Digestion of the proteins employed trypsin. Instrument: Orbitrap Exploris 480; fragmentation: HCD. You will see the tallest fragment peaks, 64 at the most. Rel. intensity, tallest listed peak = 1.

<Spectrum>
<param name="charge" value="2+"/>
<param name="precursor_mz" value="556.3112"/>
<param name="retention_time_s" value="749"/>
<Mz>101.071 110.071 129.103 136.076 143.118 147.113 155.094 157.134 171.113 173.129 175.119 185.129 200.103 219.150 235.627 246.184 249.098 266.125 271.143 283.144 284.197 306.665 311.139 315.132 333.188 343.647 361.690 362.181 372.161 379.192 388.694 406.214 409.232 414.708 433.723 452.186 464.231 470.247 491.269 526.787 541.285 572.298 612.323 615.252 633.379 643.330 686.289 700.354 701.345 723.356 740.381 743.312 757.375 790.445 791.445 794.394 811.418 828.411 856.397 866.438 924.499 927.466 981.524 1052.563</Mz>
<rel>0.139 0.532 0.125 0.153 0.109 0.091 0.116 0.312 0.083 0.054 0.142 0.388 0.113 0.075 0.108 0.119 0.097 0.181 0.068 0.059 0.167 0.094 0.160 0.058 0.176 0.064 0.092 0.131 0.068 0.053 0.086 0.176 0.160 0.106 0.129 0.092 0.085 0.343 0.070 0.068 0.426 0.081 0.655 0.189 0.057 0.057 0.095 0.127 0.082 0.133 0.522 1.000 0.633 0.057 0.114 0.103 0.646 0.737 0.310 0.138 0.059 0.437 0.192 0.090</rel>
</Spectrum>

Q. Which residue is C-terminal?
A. Residue: arginine (R).

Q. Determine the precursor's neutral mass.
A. Taking the proton mass 1.00728 off the m/z and then multiplying by 2 gives 1110.608 Da.

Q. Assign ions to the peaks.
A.
- y1, 175.119
- y3, 409.232
- y4, 572.298
- y5, 643.330
- y6, 700.354
- y7, 757.375
- y7²⁺, 379.192
- y8, 828.411
- y8²⁺, 414.708
- b2, 185.129
- b3, 284.197
- a2, 157.134
- imm H, 110.071
- imm Y, 136.076

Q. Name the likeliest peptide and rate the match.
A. AIVAGGAYPHR (prob. 0.90)

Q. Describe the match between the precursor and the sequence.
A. Taking 556.3040 as the calculated m/z, the error equals +13.0 ppm.

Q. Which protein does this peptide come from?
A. Nicotinate-nucleotide pyrophosphorylase [carboxylating] (modD, Q6LZV7, Methanococcus maripaludis), residues 144 to 154.

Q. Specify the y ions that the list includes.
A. y1, y3, y4, y5, y6, y7 and y8.